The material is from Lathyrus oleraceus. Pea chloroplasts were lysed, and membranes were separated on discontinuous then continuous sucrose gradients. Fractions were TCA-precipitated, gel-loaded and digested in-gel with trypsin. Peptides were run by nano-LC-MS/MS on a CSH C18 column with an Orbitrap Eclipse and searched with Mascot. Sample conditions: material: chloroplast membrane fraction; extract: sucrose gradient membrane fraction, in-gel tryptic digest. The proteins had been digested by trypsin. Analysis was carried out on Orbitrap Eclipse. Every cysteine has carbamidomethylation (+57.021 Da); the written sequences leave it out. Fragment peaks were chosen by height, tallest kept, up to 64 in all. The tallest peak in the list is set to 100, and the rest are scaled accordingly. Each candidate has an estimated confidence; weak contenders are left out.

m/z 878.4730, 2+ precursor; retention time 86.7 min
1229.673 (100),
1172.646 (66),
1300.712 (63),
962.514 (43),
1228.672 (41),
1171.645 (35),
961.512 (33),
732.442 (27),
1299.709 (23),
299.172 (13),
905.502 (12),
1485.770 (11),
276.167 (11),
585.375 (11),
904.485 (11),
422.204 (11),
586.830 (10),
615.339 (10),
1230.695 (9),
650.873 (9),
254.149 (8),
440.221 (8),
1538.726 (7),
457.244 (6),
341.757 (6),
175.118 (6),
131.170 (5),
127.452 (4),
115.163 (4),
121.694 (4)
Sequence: ASIGQAGPLGGDFPLVTR
Reliability: 99%
Chemical formula: C78H126N22O24
Calculated monoisotopic mass: 1754.9315 Da
Error: -0.0 ppm
Share of listed intensity explained: 39%
Bond coverage: 9 of 17
Protein match: ribose-5-phosphate isomerase (KIW84_014499, A0A9D5GZM5)
Residues: 213-230
Precursor neutral mass: 1754.931 Da
Order not fixed by the main ion series: A1-Q5, P8-L9, G11-D12, P14-V16
Annotation: y1 = 175.12, b3-H2O = 254.15, y2 = 276.17, int(IGQ) = 299.17, b5-NH3 = 440.22, b5 = 457.24, y5 = 585.38, y6 = 732.44, y8 = 904.49, y9 = 961.51, y11 = 1171.65, y12 = 1228.67, y13 = 1299.71